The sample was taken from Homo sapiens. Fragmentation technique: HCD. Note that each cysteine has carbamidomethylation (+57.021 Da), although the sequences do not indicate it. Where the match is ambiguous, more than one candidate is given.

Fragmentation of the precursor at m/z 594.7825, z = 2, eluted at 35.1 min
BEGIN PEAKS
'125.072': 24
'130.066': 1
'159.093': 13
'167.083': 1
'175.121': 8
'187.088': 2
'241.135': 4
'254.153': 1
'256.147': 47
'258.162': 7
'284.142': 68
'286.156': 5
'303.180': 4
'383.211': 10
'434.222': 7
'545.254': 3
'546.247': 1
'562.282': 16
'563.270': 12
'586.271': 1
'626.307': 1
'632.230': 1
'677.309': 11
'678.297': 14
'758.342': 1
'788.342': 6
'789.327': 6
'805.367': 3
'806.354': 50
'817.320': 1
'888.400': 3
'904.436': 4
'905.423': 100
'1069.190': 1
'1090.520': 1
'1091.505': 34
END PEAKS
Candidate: PWVQDQ[+0.9840]MQR
Probability correct: 0.85
Close rivals: PWVQ[+0.9840]DQMQR - 0.15
Localization is not certain.
Error: +9.3 ppm | Bond coverage: 8 of 8
Annotated peaks (best match): 175.121 y1, 303.180 y2, 434.222 y3, 563.270 y4, 678.297 y5, 806.354 y6, 905.423 y7, 1091.505 y8, 284.142 b2, 383.211 b3, 286.156 y2-NH3, 545.254 y4-H2O, 788.342 y6-H2O, 789.327 y6-NH3, 888.400 y7-NH3, 256.147 a2, 586.271 precursor-NH3++, 159.093 imm(W)